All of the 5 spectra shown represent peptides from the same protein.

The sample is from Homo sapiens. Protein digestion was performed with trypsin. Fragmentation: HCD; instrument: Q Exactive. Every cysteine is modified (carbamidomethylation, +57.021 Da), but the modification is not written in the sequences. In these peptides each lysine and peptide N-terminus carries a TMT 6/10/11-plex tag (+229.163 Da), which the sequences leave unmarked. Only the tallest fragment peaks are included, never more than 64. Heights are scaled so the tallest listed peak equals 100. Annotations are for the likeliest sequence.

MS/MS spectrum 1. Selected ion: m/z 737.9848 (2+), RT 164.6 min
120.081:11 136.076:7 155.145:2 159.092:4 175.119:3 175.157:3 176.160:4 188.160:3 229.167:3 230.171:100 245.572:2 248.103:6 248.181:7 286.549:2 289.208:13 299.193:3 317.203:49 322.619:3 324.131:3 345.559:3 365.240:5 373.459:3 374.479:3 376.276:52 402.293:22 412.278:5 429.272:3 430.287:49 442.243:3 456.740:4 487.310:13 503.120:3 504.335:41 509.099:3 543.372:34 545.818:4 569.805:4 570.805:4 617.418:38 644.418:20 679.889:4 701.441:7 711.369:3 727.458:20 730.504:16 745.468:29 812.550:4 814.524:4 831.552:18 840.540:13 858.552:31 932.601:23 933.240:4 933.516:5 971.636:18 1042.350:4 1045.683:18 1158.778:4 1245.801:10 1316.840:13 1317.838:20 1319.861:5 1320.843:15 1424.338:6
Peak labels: 230.171 is cleaved tag, 289.208 is a1, 317.203 is b1, 376.276 is y1, 402.293 is a2, 412.278 is b2-H2O, 429.272 is int(ILTT), 430.287 is b2, 487.310 is y2-NH3, 504.335 is y2, 543.372 is b3, 617.418 is y3, 644.418 is b4, 727.458 is b5-H2O, 730.504 is y4, 745.468 is b5, 814.524 is y5-NH3, 831.552 is y5, 840.540 is b6-H2O, 858.552 is b6, 932.601 is y6, 971.636 is b7, 1045.683 is y7, 1158.778 is y8
Proposed peptides:
- SILTTLIQK 0.99

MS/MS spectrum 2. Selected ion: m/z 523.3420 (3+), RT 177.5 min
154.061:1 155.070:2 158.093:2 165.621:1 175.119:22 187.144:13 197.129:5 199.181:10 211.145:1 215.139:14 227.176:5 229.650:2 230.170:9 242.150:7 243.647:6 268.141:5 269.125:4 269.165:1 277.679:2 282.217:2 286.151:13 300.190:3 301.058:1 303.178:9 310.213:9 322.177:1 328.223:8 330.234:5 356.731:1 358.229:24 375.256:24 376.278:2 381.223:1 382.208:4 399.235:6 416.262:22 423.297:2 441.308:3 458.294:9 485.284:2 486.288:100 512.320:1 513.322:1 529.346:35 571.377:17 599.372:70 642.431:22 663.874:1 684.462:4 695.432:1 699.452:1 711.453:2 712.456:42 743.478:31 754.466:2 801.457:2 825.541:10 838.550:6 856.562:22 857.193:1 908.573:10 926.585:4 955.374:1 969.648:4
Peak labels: 158.093 is y1-NH3, 175.119 is y1, 187.144 is int(LT-CO), 197.129 is int(LT-H2O), 199.181 is int(LL-CO), 215.139 is int(LT), 227.176 is int(LL), 230.170 is cleaved tag, 242.150 is int(QL), 286.151 is y2-NH3, 303.178 is y2, 310.213 is int(LLT-H2O), 328.223 is int(LLT), 330.234 is a1, 358.229 is b1, 399.235 is y3-NH3, 416.262 is y3, 441.308 is int(LLLT), 458.294 is a2, 486.288 is b2, 512.320 is y4-NH3, 529.346 is y4, 571.377 is a3, 599.372 is b3, 642.431 is y5, 684.462 is a4, 695.432 is b4-NH3, 712.456 is b4, 743.478 is y6, 825.541 is b5, 838.550 is y7-H2O, 856.562 is y7, 908.573 is b6-H2O, 926.585 is b6, 969.648 is y8
Proposed peptides:
- QQLLLTLLLQR 0.99

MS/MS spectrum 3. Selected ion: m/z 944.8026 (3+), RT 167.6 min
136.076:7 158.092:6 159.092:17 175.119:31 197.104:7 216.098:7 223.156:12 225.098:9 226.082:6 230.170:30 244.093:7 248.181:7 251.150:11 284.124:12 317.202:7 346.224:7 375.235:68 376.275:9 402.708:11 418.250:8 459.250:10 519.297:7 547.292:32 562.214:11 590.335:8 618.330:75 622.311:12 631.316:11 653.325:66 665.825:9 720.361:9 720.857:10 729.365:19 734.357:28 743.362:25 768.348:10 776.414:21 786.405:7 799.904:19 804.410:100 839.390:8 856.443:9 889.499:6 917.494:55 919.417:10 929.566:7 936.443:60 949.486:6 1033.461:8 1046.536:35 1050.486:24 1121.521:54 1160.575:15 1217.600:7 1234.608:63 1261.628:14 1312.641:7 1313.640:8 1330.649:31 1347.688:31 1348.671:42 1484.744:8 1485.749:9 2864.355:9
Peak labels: 136.076 is imm(Y), 158.092 is y1-NH3, 159.092 is imm(W), 175.119 is y1, 197.104 is int(SH-CO), 216.098 is int(NT), 223.156 is int(HL-CO), 225.098 is int(SH), 226.082 is int(EN-H2O), 230.170 is cleaved tag, 244.093 is int(EN), 251.150 is int(HL), 284.124 is int(PAD), 317.202 is b1, 375.235 is y3, 418.250 is b2, 519.297 is a3, 547.292 is b3, 562.214 is int(PADYD), 590.335 is a4, 618.330 is b4, 653.325 is y5, 734.357 is b11-H2O²⁺, 743.362 is b11²⁺, 768.348 is y6, 776.414 is a5, 799.904 is b12²⁺, 804.410 is b5, 839.390 is y7, 856.443 is b13²⁺, 889.499 is a6, 917.494 is b6, 919.417 is y8-NH3, 936.443 is y8, 1033.461 is y9-NH3, 1046.536 is b7, 1050.486 is y9, 1121.521 is y10, 1160.575 is b8, 1234.608 is y11, 1261.628 is b9, 1330.649 is b10-H2O, 1347.688 is y12, 1348.671 is b10, 1484.744 is y13, 1485.749 is y13 iso1
Proposed peptides:
- STEAWIENTSHLLANPADYDSLR 0.99

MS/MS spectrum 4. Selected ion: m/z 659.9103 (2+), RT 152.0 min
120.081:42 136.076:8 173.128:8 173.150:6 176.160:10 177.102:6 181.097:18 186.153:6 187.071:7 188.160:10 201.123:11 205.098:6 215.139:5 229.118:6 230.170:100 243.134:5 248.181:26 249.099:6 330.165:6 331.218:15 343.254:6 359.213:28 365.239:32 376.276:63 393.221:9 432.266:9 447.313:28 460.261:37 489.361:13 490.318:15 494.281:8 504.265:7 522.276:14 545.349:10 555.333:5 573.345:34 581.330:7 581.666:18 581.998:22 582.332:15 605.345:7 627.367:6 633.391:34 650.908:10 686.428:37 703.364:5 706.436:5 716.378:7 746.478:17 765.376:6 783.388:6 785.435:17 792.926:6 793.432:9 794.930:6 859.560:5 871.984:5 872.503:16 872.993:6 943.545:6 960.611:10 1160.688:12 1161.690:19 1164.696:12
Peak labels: 230.170 is cleaved tag, 331.218 is a1, 359.213 is b1, 376.276 is y1, 432.266 is a2, 447.313 is y2, 460.261 is b2, 545.349 is a3, 555.333 is b3-H2O, 573.345 is b3, 633.391 is y3, 650.908 is prec-H2O²⁺, 686.428 is b4, 746.478 is y4, 859.560 is y5, 872.503 is b5, 943.545 is b6, 960.611 is y6
Proposed peptides:
- ETILWAK 0.99

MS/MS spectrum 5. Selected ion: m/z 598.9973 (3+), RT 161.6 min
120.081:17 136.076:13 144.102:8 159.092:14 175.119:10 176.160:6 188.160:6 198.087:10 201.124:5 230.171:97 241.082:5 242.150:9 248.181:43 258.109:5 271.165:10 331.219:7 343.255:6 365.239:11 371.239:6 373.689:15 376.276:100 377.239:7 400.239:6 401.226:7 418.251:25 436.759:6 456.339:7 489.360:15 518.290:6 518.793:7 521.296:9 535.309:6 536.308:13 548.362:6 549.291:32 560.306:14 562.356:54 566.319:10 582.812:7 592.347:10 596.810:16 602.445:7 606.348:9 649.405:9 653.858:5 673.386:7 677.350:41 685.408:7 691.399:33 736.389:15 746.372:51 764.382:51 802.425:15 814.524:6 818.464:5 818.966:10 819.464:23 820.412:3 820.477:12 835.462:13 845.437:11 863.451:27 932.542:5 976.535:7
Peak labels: 159.092 is imm(W), 230.171 is cleaved tag, 242.150 is int(LQ), 258.109 is int(QE), 331.219 is b1, 376.276 is y1, 400.239 is b2-H2O, 401.226 is y4-H2O²⁺, 418.251 is b2, 521.296 is a3, 549.291 is b3, 562.356 is y2, 673.386 is y3-H2O, 677.350 is b4, 691.399 is y3, 736.389 is a5, 746.372 is b5-H2O, 764.382 is b5, 802.425 is y4-NH3, 819.464 is y4, 845.437 is b6-H2O, 863.451 is b6, 932.542 is y5, 976.535 is b7
Proposed peptides:
- TSMQSVLQEWK 0.99

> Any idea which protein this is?
Nesprin-2 (SYNE2, Q8WXH0).